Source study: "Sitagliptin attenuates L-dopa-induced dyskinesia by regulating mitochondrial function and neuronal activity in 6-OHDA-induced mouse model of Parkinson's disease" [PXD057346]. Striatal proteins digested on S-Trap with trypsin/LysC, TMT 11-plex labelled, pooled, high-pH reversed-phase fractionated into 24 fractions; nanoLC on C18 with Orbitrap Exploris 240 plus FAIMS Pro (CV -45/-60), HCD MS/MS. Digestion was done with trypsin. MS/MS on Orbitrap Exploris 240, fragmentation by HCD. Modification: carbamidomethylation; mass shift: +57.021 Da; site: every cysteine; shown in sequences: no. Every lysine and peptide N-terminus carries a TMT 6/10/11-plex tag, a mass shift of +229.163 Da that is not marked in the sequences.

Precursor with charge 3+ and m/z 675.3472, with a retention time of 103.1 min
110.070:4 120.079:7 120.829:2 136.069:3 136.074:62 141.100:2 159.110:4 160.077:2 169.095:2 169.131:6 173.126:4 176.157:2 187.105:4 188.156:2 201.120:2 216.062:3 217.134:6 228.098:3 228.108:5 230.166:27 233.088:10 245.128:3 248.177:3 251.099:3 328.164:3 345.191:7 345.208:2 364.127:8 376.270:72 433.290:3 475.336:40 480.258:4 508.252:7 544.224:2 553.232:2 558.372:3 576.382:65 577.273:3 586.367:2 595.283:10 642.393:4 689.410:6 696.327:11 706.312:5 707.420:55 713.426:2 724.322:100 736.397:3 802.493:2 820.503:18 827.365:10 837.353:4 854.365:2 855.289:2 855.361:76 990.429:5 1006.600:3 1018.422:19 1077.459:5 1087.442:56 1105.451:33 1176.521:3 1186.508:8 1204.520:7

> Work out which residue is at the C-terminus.
Lysine (K)

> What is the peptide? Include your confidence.
DYSEMYSVIMTVK (99%)

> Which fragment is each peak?
mz,ion
724.322,b4
855.361,b5
376.270,y1
576.382,y3
136.074,imm Y
1087.442,b7-H2O
707.420,y4
475.336,y2
1105.451,b7
230.166,intact tag
1018.422,b6
820.503,y5
696.327,a4
233.088,int YS-H2O
595.283,b3
827.365,a5
1186.508,b8-H2O
345.191,b1
508.252,b2
1204.520,b8
217.134,int IM-CO
689.410,y4-H2O
706.312,b4-H2O
990.429,a6
1077.459,a7
480.258,a2
173.126,int TV-CO
187.105,int SV
837.353,b5-H2O
159.110,int SV-CO
558.372,y3-H2O
577.273,b3-H2O
245.128,int IM
1006.600,y7
251.099,int YS
1176.521,a8
802.493,y5-H2O
345.208,y4-H2O 2+
201.120,int TV
169.095,int SV-H2O